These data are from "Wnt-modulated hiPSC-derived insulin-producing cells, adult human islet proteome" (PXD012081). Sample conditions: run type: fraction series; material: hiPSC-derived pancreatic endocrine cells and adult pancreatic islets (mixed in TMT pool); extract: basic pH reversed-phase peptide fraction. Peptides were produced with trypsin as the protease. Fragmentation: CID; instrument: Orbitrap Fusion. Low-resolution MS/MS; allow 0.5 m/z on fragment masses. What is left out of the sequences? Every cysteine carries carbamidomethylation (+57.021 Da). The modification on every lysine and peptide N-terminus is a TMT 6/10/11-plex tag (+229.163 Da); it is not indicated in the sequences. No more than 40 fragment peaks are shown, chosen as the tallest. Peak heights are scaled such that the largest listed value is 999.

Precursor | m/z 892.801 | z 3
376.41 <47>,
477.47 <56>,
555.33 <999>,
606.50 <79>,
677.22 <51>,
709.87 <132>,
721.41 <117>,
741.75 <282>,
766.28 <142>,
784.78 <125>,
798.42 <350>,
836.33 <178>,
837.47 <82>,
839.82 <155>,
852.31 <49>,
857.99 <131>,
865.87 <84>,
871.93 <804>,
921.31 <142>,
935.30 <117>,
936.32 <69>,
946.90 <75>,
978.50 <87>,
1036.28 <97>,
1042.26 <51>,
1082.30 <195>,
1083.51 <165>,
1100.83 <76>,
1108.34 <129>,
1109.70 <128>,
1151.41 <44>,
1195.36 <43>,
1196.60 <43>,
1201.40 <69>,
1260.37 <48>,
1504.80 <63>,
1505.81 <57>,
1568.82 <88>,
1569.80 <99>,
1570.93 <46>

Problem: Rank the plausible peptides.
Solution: KFMQDPM[Oxidation]EIFVDDETK 0.98

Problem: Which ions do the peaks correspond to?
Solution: 376.41: y1 | 477.47: y2 | 606.50: y3 | 721.41: y4 | 836.33: y5 | 935.30: y6 | 1082.30: y7 | 1195.36: y8 | 1568.82: y11 | 784.78: y11++ | 677.22: b7++ | 741.75: b8++ | 798.42: b9++ | 871.93: b10++ | 921.31: b11++ | 978.50: b12++ | 1036.28: b13++ | 1100.83: b14++ | 1151.41: b15++ | 936.32: y6 isotope | 1569.80: y11 isotope